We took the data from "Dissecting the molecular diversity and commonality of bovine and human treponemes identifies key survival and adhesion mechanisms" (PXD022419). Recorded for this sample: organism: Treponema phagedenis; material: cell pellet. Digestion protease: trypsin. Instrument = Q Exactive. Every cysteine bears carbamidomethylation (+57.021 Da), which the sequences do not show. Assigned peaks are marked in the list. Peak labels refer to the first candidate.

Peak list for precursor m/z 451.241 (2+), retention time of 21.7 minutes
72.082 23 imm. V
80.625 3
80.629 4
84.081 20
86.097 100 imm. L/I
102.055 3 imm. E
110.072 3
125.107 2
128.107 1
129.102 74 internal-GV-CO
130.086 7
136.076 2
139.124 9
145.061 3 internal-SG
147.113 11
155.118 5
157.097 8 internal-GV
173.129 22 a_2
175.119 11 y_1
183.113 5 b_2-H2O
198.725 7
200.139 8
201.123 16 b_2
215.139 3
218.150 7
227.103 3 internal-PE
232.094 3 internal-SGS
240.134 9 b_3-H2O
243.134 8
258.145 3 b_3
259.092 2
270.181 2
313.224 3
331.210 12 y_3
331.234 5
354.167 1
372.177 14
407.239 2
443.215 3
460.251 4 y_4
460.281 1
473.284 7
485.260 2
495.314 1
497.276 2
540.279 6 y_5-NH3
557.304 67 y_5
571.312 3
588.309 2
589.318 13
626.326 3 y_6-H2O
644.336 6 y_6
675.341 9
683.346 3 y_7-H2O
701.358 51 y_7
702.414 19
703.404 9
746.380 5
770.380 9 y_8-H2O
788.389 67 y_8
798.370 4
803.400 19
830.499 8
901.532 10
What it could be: {"LSGSPEGVR": "99%"}
Chemical formula: C37H64N12O14
Backbone bonds with an ion: 7 of 8
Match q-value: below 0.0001
Protein match: Large ribosomal subunit protein bL25 (rplY, A0A0B7GS07)
Residues: 110-118
Neutral mass: 900.467 Da
Apparently also in the isolation window: AKLEEIAK [z=2] - y_1 147.113, b_2 200.139, y_2 218.150, b_3 313.224, y_3 331.234, b_5 571.312, y_5 589.318, y_7 830.499